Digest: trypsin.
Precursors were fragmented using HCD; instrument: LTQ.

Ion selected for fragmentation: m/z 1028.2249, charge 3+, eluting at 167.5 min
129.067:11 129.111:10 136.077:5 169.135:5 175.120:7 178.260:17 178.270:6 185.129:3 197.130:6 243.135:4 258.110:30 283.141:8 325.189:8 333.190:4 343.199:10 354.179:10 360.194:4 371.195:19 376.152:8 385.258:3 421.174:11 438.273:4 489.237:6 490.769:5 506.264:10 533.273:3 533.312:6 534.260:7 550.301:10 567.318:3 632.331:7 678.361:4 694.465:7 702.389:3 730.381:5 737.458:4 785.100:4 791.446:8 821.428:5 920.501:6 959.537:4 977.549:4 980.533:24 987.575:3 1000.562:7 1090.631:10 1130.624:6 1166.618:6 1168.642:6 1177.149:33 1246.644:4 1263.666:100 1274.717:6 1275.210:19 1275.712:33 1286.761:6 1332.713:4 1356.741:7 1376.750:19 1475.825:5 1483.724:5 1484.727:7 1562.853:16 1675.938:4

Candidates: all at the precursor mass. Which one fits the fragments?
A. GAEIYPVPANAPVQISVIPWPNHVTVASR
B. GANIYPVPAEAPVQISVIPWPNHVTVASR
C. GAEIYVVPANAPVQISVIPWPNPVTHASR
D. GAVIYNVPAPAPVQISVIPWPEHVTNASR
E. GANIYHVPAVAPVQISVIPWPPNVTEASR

Answer: A

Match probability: 0.99
Assignments: b2 (129.067), immonium Y (136.077), internal PV-CO (169.135), y1 (175.120), internal PV (197.130), internal EI (243.135), b3 (258.110), internal PAN (283.141), internal PVQ (325.189), y3 (333.190), a4 (343.199), internal PANA (354.179), internal YPV (360.194), b4 (371.195), internal PVQI (438.273), y9++ (490.769), a5 (506.264), y5 (533.312), b5 (534.260), internal PVPANA (550.301), y11++ (632.331), a7 (702.389), b7 (730.381), y9 (980.533), y18++ (1000.562), y10 (1166.618), y22-NH3++ (1168.642), y22++ (1177.149), y11-NH3 (1246.644), y11 (1263.666), y24++ (1275.210), y24++ isotope (1275.712), y25++ (1356.741), y12 (1376.750), y13 (1475.825), y14 (1562.853), y15 (1675.938)